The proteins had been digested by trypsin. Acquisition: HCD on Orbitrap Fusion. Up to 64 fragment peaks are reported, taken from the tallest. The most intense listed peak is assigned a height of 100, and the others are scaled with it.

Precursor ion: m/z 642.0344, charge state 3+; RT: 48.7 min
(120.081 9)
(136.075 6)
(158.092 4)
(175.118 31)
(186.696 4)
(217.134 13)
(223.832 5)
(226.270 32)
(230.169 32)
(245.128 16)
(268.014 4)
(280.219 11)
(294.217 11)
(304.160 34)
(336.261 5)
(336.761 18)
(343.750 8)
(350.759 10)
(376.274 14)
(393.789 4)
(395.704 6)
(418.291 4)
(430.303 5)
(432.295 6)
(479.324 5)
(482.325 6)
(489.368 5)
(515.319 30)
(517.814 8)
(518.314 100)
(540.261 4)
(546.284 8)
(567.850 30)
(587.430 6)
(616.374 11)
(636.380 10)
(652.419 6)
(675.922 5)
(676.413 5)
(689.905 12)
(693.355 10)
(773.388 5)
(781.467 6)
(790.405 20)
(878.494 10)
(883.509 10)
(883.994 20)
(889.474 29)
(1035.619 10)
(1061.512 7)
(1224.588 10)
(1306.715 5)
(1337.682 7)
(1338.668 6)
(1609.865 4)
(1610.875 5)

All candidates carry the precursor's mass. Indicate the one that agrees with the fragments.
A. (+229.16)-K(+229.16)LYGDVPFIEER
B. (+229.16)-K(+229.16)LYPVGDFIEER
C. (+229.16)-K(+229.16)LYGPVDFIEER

(+229.16)-K(+229.16)LYGDVPFIEER, candidate A.

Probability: 0.99
Peak assignments:
120.081	imm F
136.075	imm Y
158.092	y1-NH3
175.118	y1
217.134	internal PF-CO
230.169	tag ion
245.128	internal PF
294.217	b1 2+
304.160	y2
350.759	b2 2+
395.704	y6 2+
432.295	b3 2+
518.314	b5 2+
546.284	y4
567.850	b6 2+
587.430	b1
616.374	b7 2+
689.905	b8 2+
693.355	y5
773.388	y6-NH3
790.405	y6
889.474	y7
1035.619	b5
1061.512	y9
1224.588	y10
1337.682	y11